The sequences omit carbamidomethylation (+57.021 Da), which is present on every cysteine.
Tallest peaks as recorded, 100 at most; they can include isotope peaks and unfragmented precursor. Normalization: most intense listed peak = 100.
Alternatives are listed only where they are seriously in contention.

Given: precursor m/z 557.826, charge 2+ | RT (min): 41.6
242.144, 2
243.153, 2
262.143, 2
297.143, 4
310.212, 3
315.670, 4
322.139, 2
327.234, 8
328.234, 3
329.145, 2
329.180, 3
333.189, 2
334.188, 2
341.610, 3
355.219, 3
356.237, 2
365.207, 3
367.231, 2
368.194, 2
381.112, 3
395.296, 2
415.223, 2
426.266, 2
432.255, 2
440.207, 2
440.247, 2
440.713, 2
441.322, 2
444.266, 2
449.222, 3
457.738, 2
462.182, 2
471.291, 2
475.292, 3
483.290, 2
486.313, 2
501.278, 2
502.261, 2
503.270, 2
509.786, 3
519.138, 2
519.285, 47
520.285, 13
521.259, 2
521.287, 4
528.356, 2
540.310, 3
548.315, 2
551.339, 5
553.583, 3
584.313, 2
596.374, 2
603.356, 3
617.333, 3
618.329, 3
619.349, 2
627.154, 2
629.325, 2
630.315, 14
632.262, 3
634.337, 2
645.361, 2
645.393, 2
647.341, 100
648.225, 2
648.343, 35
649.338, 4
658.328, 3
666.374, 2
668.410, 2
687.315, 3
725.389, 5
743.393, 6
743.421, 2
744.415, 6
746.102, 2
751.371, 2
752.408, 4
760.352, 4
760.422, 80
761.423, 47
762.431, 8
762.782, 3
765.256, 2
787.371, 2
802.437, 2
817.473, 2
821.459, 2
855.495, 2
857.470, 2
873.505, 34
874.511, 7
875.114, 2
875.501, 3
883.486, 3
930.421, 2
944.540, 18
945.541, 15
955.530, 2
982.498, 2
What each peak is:
* 333.189 = y(3)
* 432.255 = y(4)
* 519.285 = y(5)
* 647.341 = y(6)
* 760.422 = y(7)
* 873.505 = y(8)
* 944.540 = y(9)
* 242.144 = b(3)
* 596.374 = b(6)
* 415.223 = y(4)-NH3
* 501.278 = y(5)-H2O
* 502.261 = y(5)-NH3
* 629.325 = y(6)-H2O
* 630.315 = y(6)-NH3
* 743.393 = y(7)-NH3
* 855.495 = y(8)-H2O
* 666.374 = b(7)-NH3
* 329.180 = LQS internal
* 426.266 = ALLQ internal
* 520.285 = y(5) M+1
* 521.287 = y(5) M+2
* 648.343 = y(6) M+1
* 761.423 = y(7) M+1
* 762.431 = y(7) M+2
* 874.511 = y(8) M+1
* 945.541 = y(9) M+1
Peptide call: GLALLQSVASR (prob. 99%)
Modified residues: none
Share of listed intensity explained: 70%
Cleavages seen: 7 of 10
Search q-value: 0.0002
Measured neutral mass: 1113.637 Da
Residues the ladder does not order: G1-L2, A9-R11

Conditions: Conditions of this sample: organism: Macaca fascicularis; material: sperm. The protease used was trypsin. Spectra were acquired on timsTOF Pro.